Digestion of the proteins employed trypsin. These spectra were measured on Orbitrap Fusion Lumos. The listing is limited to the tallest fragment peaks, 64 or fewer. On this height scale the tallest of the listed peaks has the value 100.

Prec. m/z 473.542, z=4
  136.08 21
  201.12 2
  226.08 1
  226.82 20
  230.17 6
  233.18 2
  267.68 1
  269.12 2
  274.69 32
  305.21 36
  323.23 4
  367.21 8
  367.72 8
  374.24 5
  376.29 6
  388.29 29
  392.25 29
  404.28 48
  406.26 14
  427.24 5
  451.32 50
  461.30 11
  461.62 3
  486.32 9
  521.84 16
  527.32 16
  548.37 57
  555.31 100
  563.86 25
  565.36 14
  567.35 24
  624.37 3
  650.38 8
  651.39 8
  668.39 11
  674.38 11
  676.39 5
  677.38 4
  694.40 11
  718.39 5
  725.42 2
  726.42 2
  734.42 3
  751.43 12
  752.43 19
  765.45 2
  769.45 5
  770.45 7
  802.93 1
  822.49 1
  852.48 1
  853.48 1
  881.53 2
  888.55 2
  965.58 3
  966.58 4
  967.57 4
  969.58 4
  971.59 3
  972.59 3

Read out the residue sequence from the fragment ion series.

The 4+ precursor ion, m/z 473.542, has neutral mass 1890.139 Da.

Starting from water plus a proton (19.018), the y series reads from the C-terminus:
y1 451.32: +432.30 = K(+304.21)
y2 565.36: +114.04 = N
y3 694.40: +129.04 = E
Last y ion to MH+: 1196.75 = an unassigned stretch

Reading the b ions from the N-terminus, with a proton (1.007) as the start:
b1 392.25: +391.24 = S with the terminal +304.21
b2 555.31: +163.06 = Y
b4 765.45: +210.14 = possibly L/I + P

Given the precursor mass, the b ion at 765.45 and the y ion at 694.40 break bonds that are 432.30 apart: K(+304.21)

Reading, N- to C-terminus: (+304.21)-SY[210.14]K(+304.21)ENK(+304.21) (unresolved stretches are given as masses).

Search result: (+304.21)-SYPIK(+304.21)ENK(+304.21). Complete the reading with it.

210.14: PI, 210.137 by calculation
Peptide mass: 1890.140 Da (calculated).

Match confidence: 99%
Explained peaks:
* 451.32 = y1
* 565.36 = y2
* 694.40 = y3
* 563.86 = y4(2+)
* 392.25 = b1
* 555.31 = b2
* 765.45 = b4
* 676.39 = y3-18
* 677.38 = y3-17
* 527.32 = a2
* 624.37 = a3
* 136.08 = Y immonium
* 305.21 = whole tag